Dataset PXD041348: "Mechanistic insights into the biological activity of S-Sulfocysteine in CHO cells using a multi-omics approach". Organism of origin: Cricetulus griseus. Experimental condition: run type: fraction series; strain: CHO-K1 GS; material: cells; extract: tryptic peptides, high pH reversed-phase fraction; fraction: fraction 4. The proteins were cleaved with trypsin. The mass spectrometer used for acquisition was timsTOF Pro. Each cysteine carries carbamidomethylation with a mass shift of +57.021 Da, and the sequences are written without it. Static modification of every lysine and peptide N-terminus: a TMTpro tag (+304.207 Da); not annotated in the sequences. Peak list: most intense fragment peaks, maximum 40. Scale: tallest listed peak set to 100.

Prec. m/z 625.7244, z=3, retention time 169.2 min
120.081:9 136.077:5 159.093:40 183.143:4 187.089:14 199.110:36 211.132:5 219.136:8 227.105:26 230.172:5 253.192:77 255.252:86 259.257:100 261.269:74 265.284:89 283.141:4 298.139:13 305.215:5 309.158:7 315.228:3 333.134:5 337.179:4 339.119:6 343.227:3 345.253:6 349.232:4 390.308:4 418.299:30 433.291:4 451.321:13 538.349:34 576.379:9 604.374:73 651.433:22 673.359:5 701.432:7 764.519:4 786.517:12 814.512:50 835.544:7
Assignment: LWPLPEALLSK (confidence 99%)
Modified residues: only the fixed ones; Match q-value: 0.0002; Order not shown by the fragments: P5-E6
Fragment assignments:
120.081 9 none
136.077 5 none
159.093 40 W immonium
183.143 4 none
187.089 14 none
199.110 36 none
211.132 5 none
219.136 8 none
227.105 26 none
230.172 5 none
253.192 77 none
255.252 86 none
259.257 100 none
261.269 74 none
265.284 89 none
283.141 4 none
298.139 13 int PEA
305.215 5 tag ion
309.158 7 none
315.228 3 none
333.134 5 none
337.179 4 none
339.119 6 none
343.227 3 none
345.253 6 none
349.232 4 none
390.308 4 a1
418.299 30 b1
433.291 4 none
451.321 13 y1
538.349 34 y2
576.379 9 a2
604.374 73 b2
651.433 22 y3
673.359 5 none
701.432 7 b3
764.519 4 y4
786.517 12 a4
814.512 50 b4
835.544 7 y5